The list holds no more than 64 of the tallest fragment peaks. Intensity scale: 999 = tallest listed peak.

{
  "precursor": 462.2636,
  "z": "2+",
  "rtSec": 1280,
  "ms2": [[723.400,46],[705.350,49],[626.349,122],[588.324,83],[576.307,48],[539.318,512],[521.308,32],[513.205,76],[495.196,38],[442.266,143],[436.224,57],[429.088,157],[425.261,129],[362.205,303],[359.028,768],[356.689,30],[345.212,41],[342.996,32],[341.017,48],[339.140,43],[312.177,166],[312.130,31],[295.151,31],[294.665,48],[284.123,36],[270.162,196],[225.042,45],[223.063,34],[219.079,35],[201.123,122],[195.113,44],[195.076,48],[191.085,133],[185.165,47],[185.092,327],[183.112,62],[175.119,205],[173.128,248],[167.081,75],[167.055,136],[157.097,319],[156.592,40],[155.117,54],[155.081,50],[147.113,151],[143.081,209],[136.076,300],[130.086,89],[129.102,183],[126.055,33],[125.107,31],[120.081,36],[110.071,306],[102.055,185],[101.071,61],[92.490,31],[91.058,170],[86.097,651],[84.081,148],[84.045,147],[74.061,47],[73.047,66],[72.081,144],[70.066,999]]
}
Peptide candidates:
  LSPSPPPTK, near certain
PTMs: none; Formula: C42H70N10O13; Precursor error: +0.3 ppm; Intensity explained: 52%; Bonds covered: 6 of 8; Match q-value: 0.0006; Source protein: Lamin A (LMNA, A0A671W445); Taxon: Sparus aurata; Precursor neutral mass: 922.513 Da
What each peak is: 70.066 is imm P; 74.061 is imm T; 84.081 is imm K-NH3; 86.097 is imm L/I; 129.102 is y1-H2O; 130.086 is y1-NH3; 147.113 is y1; 157.097 is internal SP-CO; 167.081 is internal SP-H2O; 173.128 is a2; 183.112 is b2-H2O; 185.092 is internal SP; 195.113 is internal PP; 201.123 is b2; 270.162 is y5++; 345.212 is y3; 362.205 is y7++; 442.266 is y4; 521.308 is y5-H2O; 539.318 is y5; 626.349 is y6; 723.400 is y7

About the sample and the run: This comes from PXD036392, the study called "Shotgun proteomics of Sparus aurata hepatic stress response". Species of origin: Sparus aurata. Sample conditions: material: liver; trial: net handling; time: 45 days. Protease: trypsin. Measured on Q Exactive.